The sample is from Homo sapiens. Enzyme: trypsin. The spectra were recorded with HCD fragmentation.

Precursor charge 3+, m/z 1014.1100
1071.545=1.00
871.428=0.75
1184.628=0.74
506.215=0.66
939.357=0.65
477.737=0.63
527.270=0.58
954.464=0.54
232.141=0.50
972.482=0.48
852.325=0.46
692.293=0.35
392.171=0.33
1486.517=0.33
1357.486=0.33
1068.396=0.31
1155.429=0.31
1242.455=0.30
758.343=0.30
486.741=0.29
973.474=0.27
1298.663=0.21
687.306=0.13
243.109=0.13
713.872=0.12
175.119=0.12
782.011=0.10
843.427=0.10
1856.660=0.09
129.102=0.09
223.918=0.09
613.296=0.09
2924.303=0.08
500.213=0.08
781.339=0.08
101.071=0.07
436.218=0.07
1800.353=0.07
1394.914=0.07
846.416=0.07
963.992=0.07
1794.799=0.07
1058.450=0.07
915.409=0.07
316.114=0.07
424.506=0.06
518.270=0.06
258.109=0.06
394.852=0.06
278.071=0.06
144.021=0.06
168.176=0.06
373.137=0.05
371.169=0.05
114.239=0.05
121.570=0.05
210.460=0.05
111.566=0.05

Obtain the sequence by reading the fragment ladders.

Converting the precursor at m/z 1014.1100 (3+) to neutral mass gives 3039.308 Da.

With water plus a proton (19.018) as the starting point, the y ladder from the C-terminus reads:
y1 175.119: +156.101 = R
y2 232.141: +57.022 = G
y3 392.171: +160.030 = C(+57.02)
y4 506.215: +114.044 = N
y5 692.293: +186.078 = W
y6 852.325: +160.032 = C(+57.02)
y7 939.357: +87.032 = S
y8 1068.396: +129.039 = E
y9 1155.429: +87.033 = S
y10 1242.455: +87.026 = S
y11 1357.486: +115.031 = D
How far from the last y ion to MH+? 1682.83 = unidentified residues

In the b series, reading runs from the N-terminus and begins at a proton (1.007):
b 687.306: +686.299 = unidentified residues
b 758.343: +71.037 = A
b 871.428: +113.085 = L/I
b 972.482: +101.054 = T
b 1071.545: +99.063 = V
b 1184.628: +113.083 = L/I
b 1298.663: +114.035 = N

The complement of y 1357.486 lies 385.17 from b 1298.663: unidentified residues

Sequence with mass gaps: [686.299 Da]ALTVLN[385.17 Da]DSSESC(cam)WNC(cam)GR. I and L are not distinguished.

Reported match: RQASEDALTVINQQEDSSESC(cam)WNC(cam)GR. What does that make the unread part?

- RQASED: calculated 686.298, observed 686.299
- QQE: calculated 385.160, observed 385.17
The peptide's calculated mass is 3039.305 Da.

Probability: 99%
Annotated peaks: 101.071 [imm Q] | 175.119 [y1] | 232.141 [y2] | 243.109 [internal-NQ] | 258.109 [internal-QE] | 316.114 [internal-EDA] | 371.169 [internal-NQQ] | 373.137 [internal-QED] | 392.171 [y3] | 436.218 [b8(2+)] | 477.737 [b9-H2O(2+)] | 486.741 [b9(2+)] | 500.213 [internal-NQQE] | 506.215 [y4] | 527.270 [b10-H2O(2+)] | 687.306 [b6] | 692.293 [y5] | 713.872 [b13(2+)] | 758.343 [b7] | 843.427 [a8] | 852.325 [y6] | 871.428 [b8] | 939.357 [y7] | 954.464 [b9-H2O] | 972.482 [b9] | 1068.396 [y8] | 1071.545 [b10] | 1155.429 [y9] | 1184.628 [b11] | 1242.455 [y10] | 1298.663 [b12] | 1357.486 [y11]